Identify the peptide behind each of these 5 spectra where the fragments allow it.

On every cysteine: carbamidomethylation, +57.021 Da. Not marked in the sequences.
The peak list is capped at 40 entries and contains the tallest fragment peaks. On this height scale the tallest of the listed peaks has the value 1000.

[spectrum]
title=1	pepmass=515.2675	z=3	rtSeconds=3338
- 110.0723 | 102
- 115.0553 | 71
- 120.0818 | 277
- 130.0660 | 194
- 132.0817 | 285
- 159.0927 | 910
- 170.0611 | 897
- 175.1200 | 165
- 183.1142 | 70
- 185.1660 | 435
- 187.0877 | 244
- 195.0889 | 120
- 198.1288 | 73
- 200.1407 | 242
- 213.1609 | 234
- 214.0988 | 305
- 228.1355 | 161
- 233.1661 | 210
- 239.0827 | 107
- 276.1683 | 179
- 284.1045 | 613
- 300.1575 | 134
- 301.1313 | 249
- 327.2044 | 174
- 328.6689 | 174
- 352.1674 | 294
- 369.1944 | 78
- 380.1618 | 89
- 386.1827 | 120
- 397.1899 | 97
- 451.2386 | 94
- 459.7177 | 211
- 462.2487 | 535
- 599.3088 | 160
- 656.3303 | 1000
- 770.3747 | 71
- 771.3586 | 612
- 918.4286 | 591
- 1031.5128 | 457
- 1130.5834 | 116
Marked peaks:
- y1, 175.1200
- y2, 276.1683
- y3, 462.2487
- y4, 599.3088
- y4++, 300.1575
- y5, 656.3303
- y5++, 328.6689
- y6, 771.3586
- y6++, 386.1827
- y7, 918.4286
- y7++, 459.7177
- y8, 1031.5128
- y9, 1130.5834
- b2, 301.1313
- b2-NH3, 284.1045
- b3-NH3, 397.1899
- int LV-CO, 185.1660
- int GH, 195.0889
- int NL-CO, 200.1407
- int LV, 213.1609
- int NL, 228.1355
- int NLV, 327.2044
- H immonium, 110.0723
- F immonium, 120.0818
- W immonium, 159.0927
Sequence: WNLVLFN[Deamidated]GHWTR - near certain
Calculated monoisotopic mass: 1542.7732 Da; Backbone bonds with an ion: 10 of 11; Protein match: Calpain-8 (CAPN8, A6NHC0)

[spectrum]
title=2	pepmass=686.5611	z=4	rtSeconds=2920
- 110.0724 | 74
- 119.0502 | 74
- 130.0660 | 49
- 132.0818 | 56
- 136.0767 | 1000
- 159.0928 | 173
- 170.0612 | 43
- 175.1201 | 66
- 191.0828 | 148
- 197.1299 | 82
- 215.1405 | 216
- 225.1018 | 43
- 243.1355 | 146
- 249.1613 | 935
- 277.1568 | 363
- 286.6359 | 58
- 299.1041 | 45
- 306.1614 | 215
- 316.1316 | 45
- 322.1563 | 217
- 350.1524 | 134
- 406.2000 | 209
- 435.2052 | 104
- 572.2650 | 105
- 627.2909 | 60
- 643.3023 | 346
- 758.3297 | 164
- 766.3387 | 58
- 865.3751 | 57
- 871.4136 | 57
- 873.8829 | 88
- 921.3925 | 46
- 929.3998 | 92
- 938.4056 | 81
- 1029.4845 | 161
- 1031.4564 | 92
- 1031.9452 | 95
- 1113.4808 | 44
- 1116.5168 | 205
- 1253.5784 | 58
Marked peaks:
- y1, 175.1201
- y2, 306.1614
- y3, 435.2052
- y4, 572.2650
- y4++, 286.6359
- y5, 643.3023
- y5++, 322.1563
- y6, 758.3297
- y7, 871.4136
- y9, 1029.4845
- y10, 1116.5168
- y11, 1253.5784
- y11++, 627.2909
- y15++, 873.8829
- y16++, 938.4056
- b2, 277.1568
- b3, 406.2000
- y15-NH3++, 865.3751
- y16-H2O++, 929.3998
- a2, 249.1613
- int TI-H2O, 197.1299
- int TI, 215.1405
- int HS, 225.1018
- int LE, 243.1355
- int WE, 316.1316
- int YW, 350.1524
- H immonium, 110.0724
- Y immonium, 136.0767
- W immonium, 159.0928
Sequence: YLEIYWETDYNHSGTIDAHEMR - near certain
Calculated monoisotopic mass: 2742.2020 Da; Backbone bonds with an ion: 14 of 21; Protein match: Calpain-8 (CAPN8, A6NHC0)

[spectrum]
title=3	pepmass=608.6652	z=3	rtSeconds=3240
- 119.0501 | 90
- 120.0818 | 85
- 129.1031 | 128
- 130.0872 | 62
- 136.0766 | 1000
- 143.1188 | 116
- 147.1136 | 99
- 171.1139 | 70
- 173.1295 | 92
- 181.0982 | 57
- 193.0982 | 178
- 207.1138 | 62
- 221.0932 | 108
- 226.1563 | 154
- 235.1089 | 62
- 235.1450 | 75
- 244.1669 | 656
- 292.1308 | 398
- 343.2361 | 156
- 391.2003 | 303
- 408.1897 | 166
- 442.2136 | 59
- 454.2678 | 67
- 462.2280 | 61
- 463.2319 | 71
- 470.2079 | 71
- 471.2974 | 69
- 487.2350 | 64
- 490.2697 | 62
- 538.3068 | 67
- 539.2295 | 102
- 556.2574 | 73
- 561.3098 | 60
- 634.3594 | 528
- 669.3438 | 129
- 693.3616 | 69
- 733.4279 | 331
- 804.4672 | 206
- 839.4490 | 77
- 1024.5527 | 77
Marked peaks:
- y1, 147.1136
- y2, 244.1669
- y3, 343.2361
- y4, 471.2974
- y5, 634.3594
- y6, 733.4279
- y7, 804.4672
- y9, 1024.5527
- b2, 171.1139
- b5, 487.2350
- y1-H2O, 129.1031
- y1-NH3, 130.0872
- y2-H2O, 226.1563
- y4-NH3, 454.2678
- b5-NH3, 470.2079
- b7-H2O, 669.3438
- b9-H2O, 839.4490
- a2, 143.1188
- int GY-CO, 193.0982
- int YA-CO, 207.1138
- int GY, 221.0932
- int YA, 235.1089
- int YQ, 292.1308
- int VYQ, 391.2003
- int VYQV, 490.2697
- Y immonium, 136.0766
Sequence: IGQGMLSIGYAVYQVPK - near certain
Calculated monoisotopic mass: 1822.9651 Da; Backbone bonds with an ion: 10 of 16; Protein match: Calpain-8 (CAPN8, A6NHC0)

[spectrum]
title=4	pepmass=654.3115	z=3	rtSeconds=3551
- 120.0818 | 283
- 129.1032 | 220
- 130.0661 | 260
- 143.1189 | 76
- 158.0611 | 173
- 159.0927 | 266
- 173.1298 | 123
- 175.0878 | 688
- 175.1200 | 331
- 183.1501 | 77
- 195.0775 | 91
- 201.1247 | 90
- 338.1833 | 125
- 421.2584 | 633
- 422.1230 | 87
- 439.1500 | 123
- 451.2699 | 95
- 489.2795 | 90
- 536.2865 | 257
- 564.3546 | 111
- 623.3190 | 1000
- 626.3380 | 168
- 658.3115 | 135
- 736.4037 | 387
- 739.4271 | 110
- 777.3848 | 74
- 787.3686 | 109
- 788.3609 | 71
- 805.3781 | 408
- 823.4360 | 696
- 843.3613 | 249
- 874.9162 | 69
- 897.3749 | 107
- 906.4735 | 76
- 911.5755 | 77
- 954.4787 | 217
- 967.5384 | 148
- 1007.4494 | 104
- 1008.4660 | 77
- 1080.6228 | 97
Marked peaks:
- y1, 175.1200
- y3, 421.2584
- y4, 536.2865
- y5, 623.3190
- y6, 736.4037
- y7, 823.4360
- b6, 658.3115
- b7, 805.3781
- y8-CH4SO, 906.4735
- b7-H2O, 787.3686
- a7, 777.3848
- int SL-CO, 173.1298
- int SL, 201.1247
- F immonium, 120.0818
- W immonium, 159.0927
Sequence: KVEDGEFWM[Oxidation]SLSDFVR - likely; alternatively KVEDGEFW[Oxidation]MSLSDFVR - long shot
Protein match: Calpain-8 (CAPN8, A6NHC0)

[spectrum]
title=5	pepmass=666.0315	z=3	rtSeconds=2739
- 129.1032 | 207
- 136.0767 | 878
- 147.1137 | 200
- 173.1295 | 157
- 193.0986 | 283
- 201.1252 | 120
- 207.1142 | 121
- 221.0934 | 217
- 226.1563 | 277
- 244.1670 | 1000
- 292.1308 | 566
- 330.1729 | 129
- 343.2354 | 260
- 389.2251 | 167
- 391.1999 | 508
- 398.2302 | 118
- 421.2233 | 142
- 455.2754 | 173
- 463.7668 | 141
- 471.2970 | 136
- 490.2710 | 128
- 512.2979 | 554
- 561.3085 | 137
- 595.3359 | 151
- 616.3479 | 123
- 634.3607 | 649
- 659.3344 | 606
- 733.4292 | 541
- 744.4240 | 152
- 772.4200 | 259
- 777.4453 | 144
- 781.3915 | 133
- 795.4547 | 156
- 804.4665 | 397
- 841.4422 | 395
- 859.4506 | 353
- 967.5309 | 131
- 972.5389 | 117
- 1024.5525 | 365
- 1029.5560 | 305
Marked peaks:
- y1, 147.1137
- y2, 244.1670
- y3, 343.2354
- y4, 471.2970
- y5, 634.3607
- y6, 733.4292
- y7, 804.4665
- y8, 967.5309
- y9, 1024.5525
- b4, 455.2754
- b5, 512.2979
- b6, 659.3344
- b6++, 330.1729
- b7, 772.4200
- b8, 859.4506
- b9, 972.5389
- b10, 1029.5560
- y1-H2O, 129.1032
- y2-H2O, 226.1563
- b6-CH4SO, 595.3359
- b8-CH4SO, 795.4547
- b8-H2O, 841.4422
- b8-H2O++, 421.2233
- a7, 744.4240
- int LS-CO, 173.1295
- int GY-CO, 193.0986
- int LS, 201.1252
- int GY, 221.0934
- int YQ, 292.1308
- int VYQ, 391.1999
- int VYQV, 490.2710
- Y immonium, 136.0767
Sequence: RIGQGM[Oxidation]LSIGYAVYQVPK - near certain
Calculated monoisotopic mass: 1995.0612 Da; Backbone bonds with an ion: 14 of 17; Protein match: Calpain-8 (CAPN8, A6NHC0)

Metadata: The sample originates from Homo sapiens. The digestion used trypsin. Fragmentation mode: HCD.